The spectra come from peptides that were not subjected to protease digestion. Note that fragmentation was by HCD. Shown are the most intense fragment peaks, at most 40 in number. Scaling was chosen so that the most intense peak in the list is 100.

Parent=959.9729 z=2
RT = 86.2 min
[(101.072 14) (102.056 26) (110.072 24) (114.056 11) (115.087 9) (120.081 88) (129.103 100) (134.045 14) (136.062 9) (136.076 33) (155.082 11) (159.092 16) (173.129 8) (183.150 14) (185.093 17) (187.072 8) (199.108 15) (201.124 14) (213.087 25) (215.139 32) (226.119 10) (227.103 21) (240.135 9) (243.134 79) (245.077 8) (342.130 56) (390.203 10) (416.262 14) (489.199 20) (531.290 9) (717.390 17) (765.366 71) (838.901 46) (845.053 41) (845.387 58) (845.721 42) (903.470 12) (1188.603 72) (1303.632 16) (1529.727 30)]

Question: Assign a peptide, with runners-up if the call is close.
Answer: LEFPEDPSTWSVDRQL
Estimated probability: 90%

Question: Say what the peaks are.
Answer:
  101.072 immonium Q
  102.056 immonium E
  120.081 immonium F
  159.092 immonium W
  185.093 PS internal
  199.108 PE-CO internal
  213.087 DP internal
  215.139 a2
  227.103 PE internal
  243.134 b2
  245.077 ED internal
  342.130 PED internal
  390.203 b3
  416.262 y3
  489.199 FPED internal
  531.290 y4
  717.390 y6
  765.366 y13^2
  838.901 y14^2
  903.470 y7
  1188.603 y10
  1303.632 y11
  1529.727 y13

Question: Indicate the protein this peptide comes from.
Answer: Lysosomal alpha-glucosidase (Gaa, P70699), residues 729 to 744.

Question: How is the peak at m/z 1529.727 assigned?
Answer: Ion: y13. m/z: 1529.727. Corresponds to the last 13 residues (PEDPSTWSVDRQL), charge 1+.

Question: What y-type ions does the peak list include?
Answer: y3, y4, y6, y7, y10, y11, y13 and y14.